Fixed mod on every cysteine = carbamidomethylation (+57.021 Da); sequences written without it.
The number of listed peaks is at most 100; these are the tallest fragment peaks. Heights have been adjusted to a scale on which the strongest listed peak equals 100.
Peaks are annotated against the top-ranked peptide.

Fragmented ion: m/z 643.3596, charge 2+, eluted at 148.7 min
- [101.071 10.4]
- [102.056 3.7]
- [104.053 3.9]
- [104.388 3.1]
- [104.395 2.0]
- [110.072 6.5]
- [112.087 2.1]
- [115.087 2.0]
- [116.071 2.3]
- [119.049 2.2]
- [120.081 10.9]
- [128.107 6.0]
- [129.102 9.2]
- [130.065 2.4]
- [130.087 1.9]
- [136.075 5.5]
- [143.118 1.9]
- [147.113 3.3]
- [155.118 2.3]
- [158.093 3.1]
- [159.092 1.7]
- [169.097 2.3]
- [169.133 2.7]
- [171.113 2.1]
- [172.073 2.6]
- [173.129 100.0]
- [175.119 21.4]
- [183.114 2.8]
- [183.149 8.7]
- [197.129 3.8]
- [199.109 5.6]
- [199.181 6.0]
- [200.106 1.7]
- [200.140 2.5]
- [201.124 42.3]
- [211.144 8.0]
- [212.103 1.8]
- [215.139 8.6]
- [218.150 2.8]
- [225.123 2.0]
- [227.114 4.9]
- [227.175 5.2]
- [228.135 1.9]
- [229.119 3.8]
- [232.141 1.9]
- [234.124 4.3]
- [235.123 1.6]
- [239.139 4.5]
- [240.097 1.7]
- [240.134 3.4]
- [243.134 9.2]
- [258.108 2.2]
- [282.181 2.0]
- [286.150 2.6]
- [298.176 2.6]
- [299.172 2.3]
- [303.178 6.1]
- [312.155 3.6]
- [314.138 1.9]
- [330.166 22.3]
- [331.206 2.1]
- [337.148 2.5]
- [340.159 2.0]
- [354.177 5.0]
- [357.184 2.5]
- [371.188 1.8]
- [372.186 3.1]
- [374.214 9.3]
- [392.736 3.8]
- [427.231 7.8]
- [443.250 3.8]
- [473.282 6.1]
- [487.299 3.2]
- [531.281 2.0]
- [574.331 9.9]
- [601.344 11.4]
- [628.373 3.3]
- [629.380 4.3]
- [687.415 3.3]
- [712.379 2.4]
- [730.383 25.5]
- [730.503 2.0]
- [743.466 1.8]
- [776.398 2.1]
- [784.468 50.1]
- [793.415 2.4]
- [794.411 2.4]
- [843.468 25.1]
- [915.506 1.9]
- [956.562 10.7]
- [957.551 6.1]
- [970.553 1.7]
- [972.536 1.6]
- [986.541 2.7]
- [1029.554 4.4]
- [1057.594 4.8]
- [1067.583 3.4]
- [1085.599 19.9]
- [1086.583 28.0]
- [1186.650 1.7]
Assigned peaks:
101.071: imm. Q
102.056: imm. E
112.087: imm. R-NH3
143.118: VA-CO internal
158.093: y1-NH3
171.113: VA internal
173.129: a2
175.119: y1
183.114: b2-H2O
199.181: LL-CO internal
200.140: QV-CO internal
201.124: b2
215.139: EL-CO internal
225.123: EL-H2O internal
227.175: LL internal
228.135: QV internal
229.119: VE internal
240.097: EQ-H2O internal
243.134: EL internal
258.108: EQ internal
286.150: y2-NH3
299.172: QVA internal
303.178: y2
312.155: b3-H2O
330.166: b3
357.184: y3-NH3
374.214: y3
427.231: QVAQ internal
443.250: b4
473.282: y4
601.344: y5
712.379: y6-H2O
730.383: y6
843.468: y7
956.562: y8
1067.583: y9-H2O
1085.599: y9
Top candidate: TVELLEQVAQR
Confidence: 0.99
Chemical formula: C55H96N16O19
Calculated monoisotopic mass: 1284.7038 Da
Bonds covered: 9 of 10
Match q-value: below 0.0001
Protein match: Isoleucine--tRNA ligase (ileS, Q7WKD5)
Residues: 502-512
Neutral mass: 1284.705 Da
Likely interfering peptide: SLGGGMPISGVVGR, 2+, precursor 643.85. Ions: y2 232.141, b5 372.186, y5 487.299, y6 574.331, y7 687.415, y8 784.468, y9 915.506, y10 972.536, y11 1029.554

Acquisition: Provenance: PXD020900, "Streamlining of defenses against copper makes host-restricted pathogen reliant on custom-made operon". The biological source of the sample is Bordetella bronchiseptica. Sample details: material: cells; medium: Stainer-Scholte medium. Peptides were generated by digestion with trypsin. The peptides were measured on Q Exactive.